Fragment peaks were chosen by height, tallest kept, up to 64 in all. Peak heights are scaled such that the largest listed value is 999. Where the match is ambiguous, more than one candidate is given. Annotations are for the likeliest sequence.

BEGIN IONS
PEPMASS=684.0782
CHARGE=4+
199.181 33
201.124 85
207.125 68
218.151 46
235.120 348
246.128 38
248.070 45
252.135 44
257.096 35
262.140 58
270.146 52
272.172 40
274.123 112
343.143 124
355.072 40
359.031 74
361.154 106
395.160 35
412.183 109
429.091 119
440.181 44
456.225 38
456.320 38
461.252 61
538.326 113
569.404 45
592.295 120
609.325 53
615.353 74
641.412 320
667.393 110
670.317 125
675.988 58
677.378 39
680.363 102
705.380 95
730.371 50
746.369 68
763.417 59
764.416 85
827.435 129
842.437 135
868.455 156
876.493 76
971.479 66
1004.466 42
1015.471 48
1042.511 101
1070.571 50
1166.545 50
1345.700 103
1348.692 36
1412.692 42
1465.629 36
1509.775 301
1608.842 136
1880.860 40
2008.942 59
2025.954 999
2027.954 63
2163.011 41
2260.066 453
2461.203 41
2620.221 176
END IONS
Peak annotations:
y2-NH3 201.124
int(PH-CO) 207.125
y2 218.151
int(PH) 235.120
a2 246.128
int(C[Carbamidomethyl]S) 248.070
b2 274.123
b3-H2O 343.143
b3 361.154
b4-H2O 456.225
y4 461.252
y5 592.295
y17³⁺ 675.988
y6 705.380
y7 842.437
y8 971.479
y17-H2O²⁺ 1004.466
y9 1042.511
y12 1412.692
y17-NH3 2008.942
y17 2025.954
y18 2163.011
y19 2260.066
y22 2620.221
Assignment: IC[Carbamidomethyl]SIPHPSYHEEQLAEHIMGWAK - almost certain
Mods: carbamidomethylation on C2 | Elemental formula: C122H181N33O35S2 | Theoretical neutral mass: 2732.2839 Da | Error: -0.1 ppm | Intensity explained: 52% | Backbone bonds with an ion: 14 of 22 | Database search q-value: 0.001 | Neutral mass: 2732.284 Da | Order taken from the database: P7-E11, E12-L14, G20-W21, A22-K23

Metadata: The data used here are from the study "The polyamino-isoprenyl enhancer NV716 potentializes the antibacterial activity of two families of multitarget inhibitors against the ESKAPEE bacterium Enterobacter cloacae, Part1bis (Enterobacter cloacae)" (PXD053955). Sample: Enterobacter cloacae. The sample: strain: ATCC 23355; material: cell lysate; extract: streptavidin enrichment of click-labelled proteins. The peptides result from digestion with trypsin. Spectra from Q Exactive Plus. Where isotope peaks gave a fragment's charge, it was converted to its singly charged m/z.